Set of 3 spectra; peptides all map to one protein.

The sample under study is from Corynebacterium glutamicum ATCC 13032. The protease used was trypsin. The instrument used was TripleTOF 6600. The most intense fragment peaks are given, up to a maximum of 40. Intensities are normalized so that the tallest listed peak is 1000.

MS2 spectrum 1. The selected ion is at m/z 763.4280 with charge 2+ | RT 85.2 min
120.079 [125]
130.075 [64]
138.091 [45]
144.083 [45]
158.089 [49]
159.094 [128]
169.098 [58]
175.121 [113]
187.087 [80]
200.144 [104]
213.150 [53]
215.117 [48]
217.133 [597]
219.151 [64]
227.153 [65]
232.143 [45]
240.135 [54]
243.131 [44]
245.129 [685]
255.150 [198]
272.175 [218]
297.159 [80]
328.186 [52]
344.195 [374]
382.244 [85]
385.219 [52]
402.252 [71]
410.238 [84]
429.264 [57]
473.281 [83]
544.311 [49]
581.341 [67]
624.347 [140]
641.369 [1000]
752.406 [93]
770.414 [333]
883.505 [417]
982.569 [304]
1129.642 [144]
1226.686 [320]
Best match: WIPFVIEPAAGLGR 99%
Explained peaks:
* 120.08 = immonium F
* 159.09 = immonium W
* 169.10 = int PA
* 175.12 = y1
* 215.12 = y2-17
* 217.13 = int PF-28
* 232.14 = y2
* 240.14 = int PAA
* 245.13 = int PF
* 272.18 = a2
* 297.16 = int PAAG
* 344.20 = int PFV
* 385.22 = y4-17
* 402.25 = y4
* 410.24 = int PAAGL
* 473.28 = y5
* 544.31 = y6
* 624.35 = y7-17
* 641.37 = y7
* 752.41 = y8-18
* 770.41 = y8
* 883.51 = y9
* 982.57 = y10
* 1129.64 = y11
* 1226.69 = y12

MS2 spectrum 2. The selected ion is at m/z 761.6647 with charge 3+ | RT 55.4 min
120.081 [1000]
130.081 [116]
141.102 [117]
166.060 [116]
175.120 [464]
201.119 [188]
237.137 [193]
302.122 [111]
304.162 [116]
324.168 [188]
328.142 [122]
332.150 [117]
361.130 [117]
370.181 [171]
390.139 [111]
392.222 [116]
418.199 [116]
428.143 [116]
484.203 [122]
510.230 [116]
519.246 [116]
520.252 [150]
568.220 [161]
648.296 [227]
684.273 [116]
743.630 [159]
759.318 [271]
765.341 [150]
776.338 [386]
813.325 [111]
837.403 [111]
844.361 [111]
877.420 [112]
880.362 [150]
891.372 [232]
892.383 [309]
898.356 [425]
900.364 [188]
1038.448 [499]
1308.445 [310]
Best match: VHSEGSGEDLSFFDQETNER 99%
Explained peaks:
* 120.08 = immonium F
* 175.12 = y1
* 237.14 = b2
* 304.16 = y2
* 324.17 = b3
* 418.20 = y3
* 510.23 = b5
* 519.25 = y4
* 648.30 = y5
* 759.32 = y6-17
* 776.34 = y6
* 891.37 = y7
* 898.36 = b9
* 1038.45 = y8

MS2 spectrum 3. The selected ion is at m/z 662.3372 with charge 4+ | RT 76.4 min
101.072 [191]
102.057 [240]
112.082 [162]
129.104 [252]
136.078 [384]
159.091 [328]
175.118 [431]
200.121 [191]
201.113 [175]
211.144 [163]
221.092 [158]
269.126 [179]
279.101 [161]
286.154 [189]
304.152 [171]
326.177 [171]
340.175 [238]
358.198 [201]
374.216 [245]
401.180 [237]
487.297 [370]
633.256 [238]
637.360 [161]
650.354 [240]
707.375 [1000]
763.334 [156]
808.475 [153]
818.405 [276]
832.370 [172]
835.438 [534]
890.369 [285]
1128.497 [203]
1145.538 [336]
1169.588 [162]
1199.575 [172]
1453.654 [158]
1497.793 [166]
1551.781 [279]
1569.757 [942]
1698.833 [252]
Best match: ERDTMEQVRVPLDELQGYLAQR 99%
Explained peaks:
* 101.07 = immonium Q
* 136.08 = immonium Y
* 175.12 = y1
* 211.14 = int PL
* 221.09 = int GY
* 269.13 = b2-17
* 286.15 = b2
* 374.22 = y3
* 401.18 = b3
* 487.30 = y4
* 633.26 = b5
* 650.35 = y5
* 707.38 = y6
* 818.41 = y7-17
* 835.44 = y7
* 890.37 = b7
* 1128.50 = b9-17
* 1145.54 = b9
* 1551.78 = b13-18
* 1569.76 = b13
* 1698.83 = b14

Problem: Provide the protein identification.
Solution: Glycine--tRNA ligase (glyQS, Q8NNC6).

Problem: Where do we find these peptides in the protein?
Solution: VHSEGSGEDLSFFDQETNER (296-315), WIPFVIEPAAGLGR (316-329), ERDTMEQVRVPLDELQGYLAQR (436-457).

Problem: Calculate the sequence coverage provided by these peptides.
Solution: 56 of 461 residues (12%).